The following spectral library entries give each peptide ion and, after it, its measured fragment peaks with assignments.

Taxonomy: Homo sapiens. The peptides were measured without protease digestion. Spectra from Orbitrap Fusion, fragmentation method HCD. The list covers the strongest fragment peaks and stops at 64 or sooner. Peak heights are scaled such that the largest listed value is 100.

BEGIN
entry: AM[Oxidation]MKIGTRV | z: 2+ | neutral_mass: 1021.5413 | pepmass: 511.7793
        MZ     RA (%) Annotation
   479.779        100 prec-CH4SO^2
   545.341         98         y5
   138.055         85
   129.102         82
   804.477         79         y7
   432.257         71         y4
   673.436         59         y6
   219.080         42         b2
   446.272         40
   462.245         33
    84.081         30 imm(K-NH3)
   202.053         30
   430.245         27  int. MKIG
   155.081         25   b2-CH4SO
   173.482         24
   705.407         23
   574.367         22
   104.053         22     imm(M)
   333.188         19
   127.086         18
   260.143         17
   476.259         14       y8^2
    86.096         14   imm(L/I)
   257.161         14     y2-NH3
   337.222         13       y6^2
   444.262         10 y8-CH4SO^2
   402.742          9       y7^2
   286.122          9   b3-CH4SO
   350.120          9         b3
   203.085          8
   591.300          8         b5
   527.301          7   b5-CH4SO
   504.266          7
   110.071          6
   453.240          6       b8^2
    84.044          5
   241.129          5
   804.386          5
   115.086          5
   508.009          5
   656.410          5     y6-NH3
   463.266          5
   298.151          5
   787.446          4     y7-NH3
   421.237          4
   428.261          4  int. IGTR
   375.236          4         y3
   138.049          4
   472.253          4
   528.312          4     y5-NH3
   258.128          4
   373.227          4   int. MKI
   215.122          4
   509.289          4
   368.129          3
   175.119          3
   159.076          3
   355.214          3
   426.171          3
   101.071          3
   118.086          3         y1
   143.118          3
   520.257          3
   325.364          3
END
Confidence: almost certain

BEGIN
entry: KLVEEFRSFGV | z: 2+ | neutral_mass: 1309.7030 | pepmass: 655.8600
        MZ     RA (%) Annotation
   129.102        100
  1069.533         97         y9
  1182.618         57        y10
   970.465         51         y8
   120.081         24     imm(F)
   841.421         24         y7
   712.378         21         y6
   173.481         18
   136.076         18
   110.071         17
   229.118         11
   197.165         10
   653.346         10
   690.920         10
   680.345         10
   650.354          9
   669.737          9
   763.360          8
   952.452          8     y8-H2O
   664.604          8
   185.165          8
   636.747          8
   157.133          8
   653.821          8
   632.302          8
   726.941          7
   714.322          7
   735.081          7
   129.097          7
   617.656          7
   610.482          7
   641.758          7
   201.124          7
   658.884          7
   680.280          7
   118.086          7         y1
   568.812          7       b9^2
   794.855          7
   700.105          7
   667.140          7
   701.938          7
   207.113          7
   630.850          7
   774.701          6
   173.129          6
   871.394          6
   686.730          6
   792.754          6
   729.667          6
   624.142          6
   681.611          6
   259.093          6
   341.256          6         b3
   722.965          6
   183.150          6
   943.587          6
   565.313          6         y5
   763.432          6
   618.017          6
   685.773          6
   224.176          6     b2-H2O
   669.264          6
   720.694          6
   225.160          6     b2-NH3
END
Confidence: almost certain

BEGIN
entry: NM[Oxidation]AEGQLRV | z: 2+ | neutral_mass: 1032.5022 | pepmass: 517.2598
        MZ     RA (%) Annotation
   772.433        100         y7
   701.396         65         y6
   572.354         56         y5
   262.086         43         b2
   181.061         37
   170.093         22
    86.096         19   imm(L/I)
   673.365         16
   129.102         14
   198.088         13   b2-CH4SO
    84.081         13
   473.285         13
   193.061         13
   458.721         12       b8^2
   274.188         12         y2
   387.273         10         y3
   468.234         10
   245.060         10     b2-NH3
   831.441         10
   136.076         10
    87.055          9         a1
   239.090          9
   203.103          9
   333.124          9         b3
   110.071          9
   186.088          8    int. GQ
   485.261          8 prec-CH4SO^2
   500.235          8
   602.329          8
   476.749          8
   173.484          8
   508.751          8 prec-NH3^2
   153.066          7
   683.385          7     y6-H2O
   269.125          7   b3-CH4SO
   235.072          6
   515.332          6         y4
   584.317          6
   187.108          5
   257.161          5     y2-NH3
   462.167          5         b4
   207.077          5
   182.069          5
   460.237          5       y8^2
    84.044          5 imm(E-H2O)
   508.255          5 prec-H2O^2
   869.475          5
   438.258          5
    88.039          4
   678.395          4
   929.457          4
   101.071          4     imm(Q)
   157.134          4
   297.120          4
   125.071          4
   782.415          4
   428.240          4 y8-CH4SO^2
    85.825          4
   224.103          4
   166.054          4
   120.081          4
   364.116          3
   655.353          3
   865.456          3
END
Confidence: almost certain

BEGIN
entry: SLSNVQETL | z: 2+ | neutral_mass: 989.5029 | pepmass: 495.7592
        MZ     RA (%) Annotation
   173.129        100         a2
    86.096         88   imm(L/I)
   132.102         72         y1
   233.150         46         y2
   501.267         43         b5
   201.124         42         b2
   490.251         35         y4
   388.209         35
   187.144         27
   859.415         24         b8
   202.082         23    int. SN
   758.367         23         b7
   486.754         22 prec-H2O^2
   775.407         18
    84.044         18 imm(E-H2O)
   362.193         16         y3
   629.326         15         b6
   841.405         15     b8-H2O
   772.383         14     y7-H2O
   430.212         14
   842.396         14     b8-NH3
   472.241         13     y4-H2O
   301.151         13   int. SNV
   215.139         13     y2-H2O
   484.241         12     b5-NH3
   120.081         12
   741.344         12     b7-NH3
   483.257         12     b5-H2O
   101.071         11     imm(Q)
   102.055         10     imm(E)
   437.725         10
   549.315         10
   258.109         10    int. QE
   344.182         10     y3-H2O
   384.188         10     b4-H2O
   790.394          9         y7
   402.199          9         b4
    87.055          9     imm(N)
   678.357          8
   228.135          8    int. VQ
   477.749          8
   241.082          7
   473.272          7         a5
   612.301          7     b6-NH3
   421.207          7
   129.102          7
   213.087          7
   288.156          6         b3
   659.299          6
   740.358          6     b7-H2O
   357.177          6   int. VQE
   256.129          6
   429.210          6  int. SNVQ
   359.156          6   int. QET
   342.130          6
   558.253          5
   185.092          5
   341.146          5 int. QET-H2O
   227.103          5
   199.108          5
   186.124          5
   824.381          5
   455.214          5
   611.316          5     b6-H2O
END
Confidence: almost certain

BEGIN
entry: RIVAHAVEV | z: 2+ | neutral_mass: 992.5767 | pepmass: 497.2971
        MZ     RA (%) Annotation
   272.161        100
   110.071         66     imm(H)
   722.378         56
   440.298         54         b4
   129.102         51
   289.182         51       b5^2
    84.080         41
   658.380         38
   324.701         37       b6^2
   630.385         36     b6-H2O
    86.096         31   imm(L/I)
   136.075         30
   312.176         27
   326.174         26
   155.081         24
   438.757         23       b8^2
   587.342         22
   226.155         19
   417.228         19
   559.347         18     b5-H2O
   694.383         18
   229.118         16     y2-H2O
   685.388         15
   454.303         15
   651.342         15
   577.358         15         b5
   230.081         12
   752.430         12
   343.198         11
   173.480         11
   361.692         11
   465.268         11
   275.185         10
   499.324         10
   374.236         10       b7^2
   412.304         10         a4
   648.395         10         b6
   389.234         10
   353.230         10
   747.464          9         b7
   323.208          9
   132.102          8
   280.177          8   b5-H2O^2
   200.103          8
   620.400          7         a6
   466.247          7
   794.462          7
   183.112          7
   540.316          7
   360.238          7
   247.129          6         y2
   207.124          6
   173.092          6
   680.375          6
   143.118          6
   450.284          6
    84.044          6 imm(E-H2O)
   294.175          6
   141.102          6
   201.123          6
   865.513          5
   169.097          5
   171.112          5
   235.119          5
END
Confidence: almost certain